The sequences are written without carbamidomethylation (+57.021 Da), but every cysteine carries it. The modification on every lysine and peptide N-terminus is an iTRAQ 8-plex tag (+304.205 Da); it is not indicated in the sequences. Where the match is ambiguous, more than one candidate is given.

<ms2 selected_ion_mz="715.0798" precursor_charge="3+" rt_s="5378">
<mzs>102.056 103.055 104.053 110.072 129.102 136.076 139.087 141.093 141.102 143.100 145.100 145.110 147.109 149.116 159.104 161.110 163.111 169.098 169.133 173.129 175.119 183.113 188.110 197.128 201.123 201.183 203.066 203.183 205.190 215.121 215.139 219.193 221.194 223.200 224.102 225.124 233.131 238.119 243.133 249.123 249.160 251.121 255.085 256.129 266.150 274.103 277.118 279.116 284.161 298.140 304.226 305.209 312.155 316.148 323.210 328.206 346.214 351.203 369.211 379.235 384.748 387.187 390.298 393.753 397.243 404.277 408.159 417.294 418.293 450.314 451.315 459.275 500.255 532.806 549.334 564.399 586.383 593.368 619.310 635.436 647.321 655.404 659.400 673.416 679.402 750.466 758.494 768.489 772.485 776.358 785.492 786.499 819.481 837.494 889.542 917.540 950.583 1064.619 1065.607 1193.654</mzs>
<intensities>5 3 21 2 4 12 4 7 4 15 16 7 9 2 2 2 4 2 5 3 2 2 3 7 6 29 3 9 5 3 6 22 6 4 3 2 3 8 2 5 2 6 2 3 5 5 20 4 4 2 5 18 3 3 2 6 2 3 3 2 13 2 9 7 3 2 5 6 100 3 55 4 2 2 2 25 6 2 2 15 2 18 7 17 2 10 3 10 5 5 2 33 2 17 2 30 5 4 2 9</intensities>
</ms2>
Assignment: LPASLMFEISDALK
ID confidence: 0.99
Competing matches: none
PTMs: only the fixed ones | Molecular formula: C84[13C]14H163N21[15N]2O27S | Calculated mass: 2142.2220 Da | Cleavages seen: 11 of 13 | Organism: Homo sapiens | Measured neutral mass: 2142.218 Da | Stretches of unproven order: P2-A3, F7-E8
Identified fragments:
451.315 → y(1)
564.399 → y(2)
635.436 → y(3)
750.466 → y(4)
837.494 → y(5)
950.583 → y(6)
418.293 → b(1)
586.383 → b(3)
673.416 → b(4)
786.499 → b(5)
917.540 → b(6)
1193.654 → b(8)
819.481 → y(5)-H2O
655.404 → b(4)-H2O
768.489 → b(5)-H2O
390.298 → a(1)
889.542 → a(6)
141.102 → internal-PA-CO
169.098 → internal-PA
173.129 → internal-SL-CO
183.113 → internal-SL-H2O
201.123 → internal-SL
203.066 → internal-SD
215.139 → internal-EI-CO
225.124 → internal-EI-H2O
238.119 → internal-PAS-H2O
243.133 → internal-EI
249.123 → internal-FE-CO
251.121 → internal-MF-CO
256.129 → internal-PAS
274.103 → internal-SDA
277.118 → internal-FE
279.116 → internal-MF
298.140 → internal-ISD-H2O
316.148 → internal-ISD
369.211 → internal-PASL
387.187 → internal-ISDA
408.159 → internal-MFE
500.255 → internal-PASLM
647.321 → internal-PASLMF
102.056 → imm E
104.053 → imm M
305.209 → tag ion

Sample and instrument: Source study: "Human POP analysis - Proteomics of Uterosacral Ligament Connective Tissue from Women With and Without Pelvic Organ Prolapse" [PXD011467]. The analysed material came from Homo sapiens. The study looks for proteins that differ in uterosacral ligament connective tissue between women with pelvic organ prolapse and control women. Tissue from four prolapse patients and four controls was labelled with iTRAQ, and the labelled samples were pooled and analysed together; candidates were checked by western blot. Experimental condition: material: uterosacral ligament connective tissue. Proteolysis: trypsin. The instrument was Q Exactive.